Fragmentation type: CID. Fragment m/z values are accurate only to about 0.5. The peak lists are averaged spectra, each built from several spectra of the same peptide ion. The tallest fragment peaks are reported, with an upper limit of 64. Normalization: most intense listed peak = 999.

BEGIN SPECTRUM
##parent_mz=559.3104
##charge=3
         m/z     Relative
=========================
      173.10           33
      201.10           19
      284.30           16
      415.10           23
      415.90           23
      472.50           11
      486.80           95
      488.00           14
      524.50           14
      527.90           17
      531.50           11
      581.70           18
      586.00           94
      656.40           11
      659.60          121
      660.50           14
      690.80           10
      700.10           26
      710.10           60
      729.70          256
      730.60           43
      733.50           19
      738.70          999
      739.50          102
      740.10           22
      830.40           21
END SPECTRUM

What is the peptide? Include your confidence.
SLGTFARLPWASELK (confidence 99%)

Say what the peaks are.
830.40: y7; 415.90: y7++; 586.00: y10++; 659.60: y11++; 710.10: y12++; 738.70: y13++; 729.70: y13-H2O++; 486.80: y13-H2O+++; 700.10: b13-H2O++; 173.10: a2

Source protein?
Homoserine kinase (thr1, O43056), residues 182 to 196.

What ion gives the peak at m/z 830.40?
The peak at m/z 830.40 is y7: the last 7 residues (PWASELK), charge 1+.

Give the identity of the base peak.
The ion observed at m/z 738.70 is y13++. It represents the last 13 residues (GTFARLPWASELK), charge 2+.